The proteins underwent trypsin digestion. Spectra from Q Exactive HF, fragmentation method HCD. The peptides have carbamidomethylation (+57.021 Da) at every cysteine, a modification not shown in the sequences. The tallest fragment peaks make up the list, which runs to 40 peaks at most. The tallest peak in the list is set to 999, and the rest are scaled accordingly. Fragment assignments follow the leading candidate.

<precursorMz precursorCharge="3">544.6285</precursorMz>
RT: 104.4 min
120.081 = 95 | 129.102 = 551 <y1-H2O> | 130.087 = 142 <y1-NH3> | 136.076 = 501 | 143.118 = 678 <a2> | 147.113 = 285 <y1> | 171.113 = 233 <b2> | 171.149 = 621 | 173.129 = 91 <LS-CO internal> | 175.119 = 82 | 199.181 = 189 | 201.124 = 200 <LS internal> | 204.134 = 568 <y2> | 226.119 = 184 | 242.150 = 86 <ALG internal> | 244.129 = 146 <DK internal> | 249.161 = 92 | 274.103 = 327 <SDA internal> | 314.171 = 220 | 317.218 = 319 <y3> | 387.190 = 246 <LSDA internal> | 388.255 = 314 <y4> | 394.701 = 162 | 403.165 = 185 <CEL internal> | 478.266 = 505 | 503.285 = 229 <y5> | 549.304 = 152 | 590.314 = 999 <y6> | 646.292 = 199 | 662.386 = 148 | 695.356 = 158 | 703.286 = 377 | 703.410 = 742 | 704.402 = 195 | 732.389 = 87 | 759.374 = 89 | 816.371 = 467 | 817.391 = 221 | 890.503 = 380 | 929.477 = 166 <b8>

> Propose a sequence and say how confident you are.
AVDKCELLLSDALGK
Confidence in the match: 99%
Likely also present: VVDLLAPYAK (2+, m/z 544.82): b3 314.171, y4 478.266, y5 549.304, y6 662.386, y8 890.503